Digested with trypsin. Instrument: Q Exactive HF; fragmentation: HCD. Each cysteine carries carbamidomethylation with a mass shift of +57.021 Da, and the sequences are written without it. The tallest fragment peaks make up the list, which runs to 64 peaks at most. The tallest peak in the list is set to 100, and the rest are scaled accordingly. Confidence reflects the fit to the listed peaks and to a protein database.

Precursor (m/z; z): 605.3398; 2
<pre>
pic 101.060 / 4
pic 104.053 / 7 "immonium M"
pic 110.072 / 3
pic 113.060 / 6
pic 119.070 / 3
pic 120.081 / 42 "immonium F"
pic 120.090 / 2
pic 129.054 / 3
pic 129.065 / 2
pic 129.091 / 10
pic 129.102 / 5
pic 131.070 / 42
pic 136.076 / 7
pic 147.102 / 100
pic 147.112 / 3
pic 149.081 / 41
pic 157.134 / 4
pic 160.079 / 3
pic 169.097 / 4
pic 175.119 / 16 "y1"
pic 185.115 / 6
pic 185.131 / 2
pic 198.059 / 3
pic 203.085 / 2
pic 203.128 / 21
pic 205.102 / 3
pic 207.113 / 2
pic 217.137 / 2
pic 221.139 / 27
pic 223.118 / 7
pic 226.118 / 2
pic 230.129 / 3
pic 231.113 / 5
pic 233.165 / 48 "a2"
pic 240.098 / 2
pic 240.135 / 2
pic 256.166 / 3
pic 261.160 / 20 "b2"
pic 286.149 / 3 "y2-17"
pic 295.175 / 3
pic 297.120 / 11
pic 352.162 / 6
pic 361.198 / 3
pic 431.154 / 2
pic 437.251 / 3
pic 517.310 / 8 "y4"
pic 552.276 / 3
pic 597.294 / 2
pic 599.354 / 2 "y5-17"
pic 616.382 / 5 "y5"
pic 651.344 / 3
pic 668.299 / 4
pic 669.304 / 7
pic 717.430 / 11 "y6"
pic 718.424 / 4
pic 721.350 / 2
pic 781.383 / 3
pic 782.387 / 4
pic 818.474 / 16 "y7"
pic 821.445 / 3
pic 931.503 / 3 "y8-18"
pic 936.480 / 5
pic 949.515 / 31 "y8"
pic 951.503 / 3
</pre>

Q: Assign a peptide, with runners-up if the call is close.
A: FIMTTVTIQR - very strong, 99%

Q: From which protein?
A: Spermatogenesis-associated protein 17 (CHLRE_11g482300v5, A0A2K3D8V0), residues 56 to 65.